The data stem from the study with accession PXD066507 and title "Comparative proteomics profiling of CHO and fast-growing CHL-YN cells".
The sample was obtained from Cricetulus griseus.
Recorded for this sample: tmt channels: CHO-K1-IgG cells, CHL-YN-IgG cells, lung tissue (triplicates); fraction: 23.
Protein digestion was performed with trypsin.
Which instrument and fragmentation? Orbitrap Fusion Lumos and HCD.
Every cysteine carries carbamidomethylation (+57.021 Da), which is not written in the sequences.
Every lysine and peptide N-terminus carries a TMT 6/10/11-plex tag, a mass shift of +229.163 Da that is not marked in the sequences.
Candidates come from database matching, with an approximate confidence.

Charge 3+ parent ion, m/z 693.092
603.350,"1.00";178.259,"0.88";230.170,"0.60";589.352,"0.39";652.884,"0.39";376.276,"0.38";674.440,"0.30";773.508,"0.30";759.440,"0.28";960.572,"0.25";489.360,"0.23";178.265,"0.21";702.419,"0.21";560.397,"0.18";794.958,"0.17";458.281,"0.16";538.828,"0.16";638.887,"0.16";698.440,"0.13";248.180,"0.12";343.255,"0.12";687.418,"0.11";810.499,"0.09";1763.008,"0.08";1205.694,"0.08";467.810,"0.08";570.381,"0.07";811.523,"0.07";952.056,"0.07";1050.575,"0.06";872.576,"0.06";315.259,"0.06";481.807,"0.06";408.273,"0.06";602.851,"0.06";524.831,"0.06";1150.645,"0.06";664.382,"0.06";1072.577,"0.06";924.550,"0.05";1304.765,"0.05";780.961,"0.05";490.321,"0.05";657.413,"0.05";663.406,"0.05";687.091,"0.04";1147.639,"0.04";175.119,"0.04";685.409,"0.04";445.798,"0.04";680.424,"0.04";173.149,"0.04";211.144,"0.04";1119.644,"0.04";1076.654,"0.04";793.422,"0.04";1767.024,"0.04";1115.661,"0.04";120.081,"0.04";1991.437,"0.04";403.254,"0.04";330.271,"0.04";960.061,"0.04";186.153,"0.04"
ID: LDKFNEVVNALK
Confidence: near certain
Explained intensity: 59% | Backbone bonds with an ion: 11 of 11 | Precursor neutral mass: 2076.254 Da
Assigned peaks:
603.350,"1.00" b6(2+);178.259,"0.88" n/a;230.170,"0.60" intact tag;589.352,"0.39" n/a;652.884,"0.39" b7(2+);376.276,"0.38" y1;674.440,"0.30" y4;773.508,"0.30" y5;759.440,"0.28" b9(2+);960.572,"0.25" n/a;489.360,"0.23" y2;178.265,"0.21" n/a;702.419,"0.21" b8(2+);560.397,"0.18" y3;794.958,"0.17" b10(2+);458.281,"0.16" b2;538.828,"0.16" b5(2+);638.887,"0.16" n/a;698.440,"0.13" n/a;248.180,"0.12" n/a;343.255,"0.12" b1;687.418,"0.11" parent-NH3(3+);810.499,"0.09" y10(2+);1763.008,"0.08" n/a;1205.694,"0.08" b6;467.810,"0.08" n/a;570.381,"0.07" n/a;811.523,"0.07" n/a;952.056,"0.07" n/a;1050.575,"0.06" n/a;872.576,"0.06" y6;315.259,"0.06" a1;481.807,"0.06" b4(2+);408.273,"0.06" b3(2+);602.851,"0.06" n/a;524.831,"0.06" n/a;1150.645,"0.06" n/a;664.382,"0.06" n/a;1072.577,"0.06" n/a;924.550,"0.05" n/a;1304.765,"0.05" b7;780.961,"0.05" n/a;490.321,"0.05" n/a;657.413,"0.05" y4-NH3;663.406,"0.05" n/a;687.091,"0.04" parent-H2O(3+);1147.639,"0.04" n/a;175.119,"0.04" n/a;685.409,"0.04" n/a;445.798,"0.04" n/a;680.424,"0.04" n/a;173.149,"0.04" n/a;211.144,"0.04" n/a;1119.644,"0.04" n/a;1076.654,"0.04" b5;793.422,"0.04" n/a;1767.024,"0.04" n/a;1115.661,"0.04" y8;120.081,"0.04" imm. F;1991.437,"0.04" n/a;403.254,"0.04" n/a;330.271,"0.04" n/a;960.061,"0.04" n/a;186.153,"0.04" n/a